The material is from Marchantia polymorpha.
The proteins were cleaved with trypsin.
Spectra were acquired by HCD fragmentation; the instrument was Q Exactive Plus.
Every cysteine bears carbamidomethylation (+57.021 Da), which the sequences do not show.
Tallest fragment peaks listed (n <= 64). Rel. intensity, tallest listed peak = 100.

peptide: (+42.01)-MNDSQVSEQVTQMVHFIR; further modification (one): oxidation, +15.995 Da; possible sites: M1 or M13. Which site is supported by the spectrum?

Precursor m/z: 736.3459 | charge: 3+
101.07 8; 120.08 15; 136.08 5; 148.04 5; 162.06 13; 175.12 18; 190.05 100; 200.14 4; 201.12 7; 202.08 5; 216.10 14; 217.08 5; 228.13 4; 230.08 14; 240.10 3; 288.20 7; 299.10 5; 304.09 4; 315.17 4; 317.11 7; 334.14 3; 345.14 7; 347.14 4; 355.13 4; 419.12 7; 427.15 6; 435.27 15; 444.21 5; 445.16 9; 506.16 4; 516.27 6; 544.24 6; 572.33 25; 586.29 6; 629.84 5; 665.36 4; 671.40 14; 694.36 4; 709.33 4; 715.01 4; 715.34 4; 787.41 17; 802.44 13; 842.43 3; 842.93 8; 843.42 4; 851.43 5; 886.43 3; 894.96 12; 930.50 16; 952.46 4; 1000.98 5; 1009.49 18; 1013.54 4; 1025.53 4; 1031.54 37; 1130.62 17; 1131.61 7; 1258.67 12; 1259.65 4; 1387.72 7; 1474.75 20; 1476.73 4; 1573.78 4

Checked against b1 at 190.05, y8 at 1031.54 and y12 at 1474.75: M1 fits, no fit for M13. Localized to M1: (+42.01)-M(+15.99)NDSQVSEQVTQMVHFIR.

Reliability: secure, 99%
Assigned peaks: 101.07 Imm-Q, 120.08 Imm-F, 162.06 a1, 175.12 y1, 190.05 b1, 200.14 internal QV-CO, 201.12 internal VT, 202.08 internal ND-CO, 216.10 internal SQ, 217.08 internal SE, 228.13 internal QV, 230.08 internal ND, 240.10 b2-CH4SO, 288.20 y2, 299.10 internal NDS-H2O, 304.09 b2, 315.17 internal SQV, 317.11 internal NDS, 345.14 internal SEQ, 355.13 b3-CH4SO, 419.12 b3, 435.27 y3, 444.21 internal QVSE, 506.16 b4, 516.27 y8^2, 572.33 y4, 629.84 y10^2, 671.40 y5, 694.36 y11^2, 715.01 p-CH4SO^3, 787.41 y13^2, 802.44 y6, 842.43 y14-H2O^2, 842.93 y14-NH3^2, 851.43 y14^2, 894.96 y15^2, 930.50 y7, 952.46 y16^2, 1000.98 y17-NH3^2, 1009.49 y17^2, 1013.54 y8-H2O, 1031.54 y8, 1130.62 y9, 1258.67 y10, 1387.72 y11, 1474.75 y12